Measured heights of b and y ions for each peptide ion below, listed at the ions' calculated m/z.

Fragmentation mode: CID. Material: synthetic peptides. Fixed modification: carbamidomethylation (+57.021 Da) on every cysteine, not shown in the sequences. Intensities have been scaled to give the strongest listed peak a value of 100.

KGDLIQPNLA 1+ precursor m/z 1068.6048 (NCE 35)
301.151 = 1 (b3), 317.182 = 1 (y3), 414.235 = 22 (y4)
527.319 = 20 (b5), 542.293 = 17 (y5), 655.377 = 94 (y6)
752.430 = 6 (b7), 768.461 = 7 (y7), 866.473 = 21 (b8)
883.488 = 1 (y8), 940.510 = 7 (y9), 979.557 = 100 (b9)

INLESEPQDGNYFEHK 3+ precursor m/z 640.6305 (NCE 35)
207.111 = 1 (y3++), 228.134 = 9 (b2), 284.172 = 1 (y2)
341.218 = 4 (b3), 362.177 = 1 (y5++), 413.214 = 1 (y3)
419.198 = 1 (y6++), 447.709 = 3 (y7++), 470.261 = 3 (b4)
505.222 = 2 (y8++), 557.293 = 2 (b5), 560.283 = 2 (y4)
569.252 = 2 (y9++), 617.778 = 19 (y10++), 682.299 = 2 (y11++)
686.336 = 1 (b6), 723.346 = 1 (y5), 725.815 = 52 (y12++)
783.388 = 1 (b7), 790.337 = 33 (y13++), 846.879 = 100 (y14++)
887.389 = 1 (b15++), 894.410 = 4 (y7), 903.900 = 22 (y15++)
911.447 = 1 (b8), 1009.437 = 1 (y8), 1026.474 = 1 (b9)
1234.549 = 1 (y10)

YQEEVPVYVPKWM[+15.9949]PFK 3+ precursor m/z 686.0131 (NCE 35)
269.638 = 1 (y4++), 292.129 = 9 (b2), 294.181 = 1 (y2)
391.234 = 1 (y3), 421.172 = 2 (b3), 475.252 = 2 (y7++)
524.786 = 1 (y8++), 538.269 = 1 (y4), 550.214 = 1 (b4)
606.318 = 1 (y9++), 649.283 = 2 (b5), 655.852 = 1 (y10++)
666.845 = 1 (b11++), 704.378 = 15 (y11++), 724.349 = 1 (y5)
746.336 = 1 (b6), 753.913 = 8 (y12++), 759.885 = 1 (b12++)
818.434 = 15 (y13++), 833.403 = 1 (b13++), 845.404 = 1 (b7)
882.955 = 100 (y14++), 946.984 = 1 (y15++), 949.496 = 3 (y7)
955.463 = 1 (b15++), 1008.467 = 1 (b8), 1048.565 = 1 (y8)
1107.536 = 1 (b9), 1211.628 = 1 (y9), 1310.697 = 1 (y10)
1407.749 = 1 (y11)

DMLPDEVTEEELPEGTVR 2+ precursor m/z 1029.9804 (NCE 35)
360.159 = 2 (b3), 375.235 = 1 (y3), 432.257 = 6 (y4)
457.212 = 1 (b4), 561.299 = 2 (y5), 572.238 = 1 (b5)
630.309 = 1 (y11++), 658.352 = 100 (y6), 701.281 = 3 (b6)
744.365 = 1 (y13++), 771.436 = 23 (y7), 800.349 = 10 (b7)
850.405 = 66 (y15++), 900.479 = 13 (y8), 901.397 = 6 (b8)
906.947 = 19 (y16++), 1158.564 = 8 (y10), 1159.482 = 8 (b10)
1259.611 = 25 (y11), 1288.525 = 18 (b11), 1358.680 = 6 (y12)
1401.609 = 56 (b12), 1487.722 = 1 (y13), 1498.662 = 1 (b13)
1602.749 = 1 (y14), 1627.704 = 1 (b14), 1684.726 = 1 (b15)
1699.802 = 10 (y15), 1785.774 = 1 (b16), 1812.886 = 1 (y16)
1884.842 = 1 (b17), 1943.927 = 1 (y17)

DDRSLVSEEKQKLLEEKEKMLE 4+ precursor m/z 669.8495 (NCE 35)
194.085 = 1 (b3++), 231.061 = 1 (b2), 237.601 = 1 (b4++)
261.145 = 16 (y2), 294.143 = 1 (b5++), 325.165 = 2 (y5++)
343.677 = 2 (b6++), 383.534 = 1 (y9+++), 387.162 = 10 (b3)
387.191 = 10 (b10+++), 387.193 = 10 (b7++), 389.212 = 8 (y6++)
392.185 = 5 (y3), 421.228 = 2 (y10+++), 451.714 = 2 (b8++)
453.734 = 31 (y7++), 463.927 = 4 (y11+++), 472.576 = 6 (b12+++)
474.194 = 7 (b4), 510.270 = 11 (b13+++), 516.236 = 4 (b9++)
518.255 = 6 (y8++), 520.280 = 14 (y4), 549.311 = 34 (y13+++)
574.797 = 10 (y9++), 587.278 = 92 (b5), 590.979 = 7 (b15+++)
631.339 = 32 (y10++), 635.340 = 26 (y15+++), 644.312 = 13 (b11++)
649.323 = 35 (y5), 676.692 = 33 (b17+++), 686.347 = 62 (b6)
695.387 = 20 (y11++), 697.373 = 11 (y17+++), 708.360 = 31 (b12++)
719.706 = 8 (b18+++), 759.416 = 42 (y12++), 762.404 = 43 (b19+++)
764.079 = 19 (y19+++), 764.902 = 27 (b13++), 773.379 = 24 (b7)
777.417 = 24 (y6), 806.084 = 58 (b20+++), 821.444 = 19 (b14++)
823.463 = 34 (y13++), 843.779 = 100 (b21+++), 854.455 = 4 (y21+++)
885.965 = 99 (b15++), 902.421 = 66 (b8), 906.460 = 20 (y7)
950.487 = 32 (b16++), 952.506 = 11 (y15++), 996.022 = 33 (y16++)
1014.534 = 7 (b17++), 1031.464 = 34 (b9), 1035.503 = 14 (y8)
1045.556 = 3 (y17++), 1079.055 = 4 (b18++), 1143.103 = 3 (b19++)
1145.614 = 1 (y19++), 1148.587 = 6 (y9), 1159.559 = 10 (b10)
1208.623 = 1 (b20++), 1223.665 = 1 (y20++), 1261.671 = 2 (y10)
1265.165 = 1 (b21++), 1287.618 = 2 (b11), 1389.766 = 1 (y11)
1415.713 = 1 (b12), 1528.797 = 1 (b13)

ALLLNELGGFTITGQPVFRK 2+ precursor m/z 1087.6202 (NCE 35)
411.297 = 8 (b4), 450.282 = 7 (y3), 525.340 = 7 (b5)
549.351 = 3 (y4), 646.404 = 74 (y5), 647.369 = 14 (y11++)
654.382 = 17 (b6), 704.391 = 4 (y13++), 760.933 = 10 (y14++)
767.466 = 7 (b7), 774.462 = 8 (y6), 824.488 = 3 (b8)
825.454 = 8 (y15++), 831.484 = 39 (y7), 881.509 = 6 (b9)
882.476 = 16 (y16++), 932.531 = 67 (y8), 939.018 = 27 (y17++)
995.560 = 17 (y18++), 1014.568 = 4 (b19++), 1028.578 = 16 (b10)
1045.615 = 34 (y9), 1052.102 = 12 (y19++), 1129.625 = 9 (b11)
1146.663 = 54 (y10), 1242.709 = 5 (b12), 1293.731 = 26 (y11)
1343.757 = 8 (b13), 1350.753 = 41 (y12), 1400.778 = 3 (b14)
1407.774 = 100 (y13), 1520.858 = 47 (y14), 1528.837 = 9 (b15)
1649.901 = 13 (y15), 1724.958 = 2 (b17), 1763.944 = 18 (y16)
1872.027 = 1 (b18), 1877.028 = 5 (y17), 1990.112 = 1 (y18)

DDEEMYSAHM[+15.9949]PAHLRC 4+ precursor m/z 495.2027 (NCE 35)
168.078 = 1 (y2++), 179.048 = 23 (y1), 219.448 = 2 (y5+++)
224.620 = 1 (y3++), 231.061 = 42 (b2), 293.150 = 4 (y4++)
335.150 = 13 (y2), 346.497 = 1 (y8+++), 360.104 = 14 (b3)
370.176 = 5 (y9+++), 377.195 = 7 (y6++), 399.187 = 3 (y10+++)
448.234 = 76 (y3), 450.713 = 11 (y7++), 453.541 = 14 (y11+++)
489.146 = 1 (b4), 497.221 = 4 (y12+++), 519.242 = 9 (y8++)
539.693 = 24 (b9++), 540.236 = 100 (y13+++), 548.554 = 8 (b14+++)
554.761 = 6 (y9++), 585.293 = 14 (y4), 598.277 = 19 (y10++)
600.587 = 20 (b15+++), 613.210 = 10 (b10++), 621.592 = 39 (y15+++)
656.330 = 4 (y5), 679.808 = 1 (y11++), 697.255 = 4 (b12++)
745.328 = 7 (y12++), 753.382 = 8 (y6), 783.250 = 1 (b6)
809.850 = 1 (y13++), 822.327 = 1 (b14++), 870.282 = 1 (b7)
874.371 = 1 (y14++), 900.377 = 1 (b15++), 900.418 = 1 (y7)
941.319 = 1 (b8), 1078.378 = 1 (b9), 1108.514 = 1 (y9)

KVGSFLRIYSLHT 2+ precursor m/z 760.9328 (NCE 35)
228.171 = 1 (b2), 257.124 = 2 (y2), 285.192 = 1 (b3)
367.198 = 1 (y6++), 370.208 = 1 (y3), 372.224 = 1 (b4)
445.248 = 1 (y7++), 451.285 = 1 (b8++), 457.241 = 2 (y4)
501.790 = 1 (y8++), 519.293 = 2 (b5), 575.324 = 1 (y9++)
576.332 = 1 (b10++), 618.840 = 2 (y10++), 620.304 = 2 (y5)
632.377 = 3 (b6), 632.874 = 3 (b11++), 647.351 = 5 (y11++)
696.885 = 7 (y12++), 701.404 = 100 (b12++), 733.388 = 6 (y6)
788.478 = 3 (b7), 889.489 = 3 (y7), 901.562 = 3 (b8)
1002.573 = 2 (y8), 1064.625 = 6 (b9), 1149.641 = 1 (y9)
1151.657 = 26 (b10), 1236.674 = 3 (y10), 1264.741 = 14 (b11)
1293.695 = 3 (y11), 1392.763 = 1 (y12), 1401.800 = 1 (b12)

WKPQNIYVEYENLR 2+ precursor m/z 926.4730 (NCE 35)
288.203 = 1 (y2), 315.182 = 6 (b2), 402.246 = 3 (y3)
412.234 = 1 (b3), 461.735 = 1 (y7++), 515.279 = 1 (b8++)
531.289 = 2 (y4), 540.293 = 1 (b4), 543.267 = 1 (y8++)
579.801 = 1 (b9++), 654.336 = 1 (b5), 656.830 = 1 (y10++)
661.332 = 1 (b10++), 694.352 = 15 (y5), 720.859 = 1 (y11++)
725.854 = 1 (b11++), 767.420 = 6 (b6), 823.394 = 16 (y6)
922.463 = 1 (y7), 930.483 = 1 (b7), 1029.552 = 4 (b8)
1085.526 = 40 (y8), 1158.594 = 4 (b9), 1198.610 = 9 (y9)
1312.653 = 16 (y10), 1321.658 = 1 (b10), 1440.712 = 2 (y11)
1450.700 = 2 (b11), 1537.765 = 100 (y12), 1564.743 = 1 (b12)
1677.827 = 1 (b13)